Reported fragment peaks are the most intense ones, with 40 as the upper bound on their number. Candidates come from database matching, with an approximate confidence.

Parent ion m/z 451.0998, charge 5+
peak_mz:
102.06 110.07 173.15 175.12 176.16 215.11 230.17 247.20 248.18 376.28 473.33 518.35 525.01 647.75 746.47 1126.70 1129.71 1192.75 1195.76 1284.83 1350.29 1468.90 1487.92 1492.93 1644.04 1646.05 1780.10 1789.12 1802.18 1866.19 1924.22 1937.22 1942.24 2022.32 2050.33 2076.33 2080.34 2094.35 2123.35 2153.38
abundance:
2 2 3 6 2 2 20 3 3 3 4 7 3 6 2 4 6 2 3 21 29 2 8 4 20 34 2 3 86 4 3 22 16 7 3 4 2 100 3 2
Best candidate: (+229.16)-TSK(+229.16)TTSK(+229.16)K(+229.16)PK(+229.16)
Reliability: about even
Not ruled out: none close
Observed mass: 2250.463 Da
Marked peaks: {"y1": 376.28, "y2": 473.33, "tag ion": 230.17}

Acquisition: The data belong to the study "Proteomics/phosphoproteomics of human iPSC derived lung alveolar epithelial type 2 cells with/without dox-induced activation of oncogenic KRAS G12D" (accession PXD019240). This one is from Homo sapiens. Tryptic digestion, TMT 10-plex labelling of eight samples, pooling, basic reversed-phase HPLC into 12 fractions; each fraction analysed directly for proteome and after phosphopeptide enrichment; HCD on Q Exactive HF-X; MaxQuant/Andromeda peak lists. Conditions of this sample: strain: iPSC line with NKX2-1 GFP and SFTPC tdTomato reporters; material: iPSC-derived alveolar epithelial type 2 cells; genotype: doxycycline-inducible KRAS G12D in AAVS1; extract: phosphopeptide enrichment; tmt mix: doxycycline vs vehicle. Digestion protease: trypsin. Instrument: Q Exactive HF-X. Processing: isotope clusters collapsed and converted to charge 1; other peaks left as measured.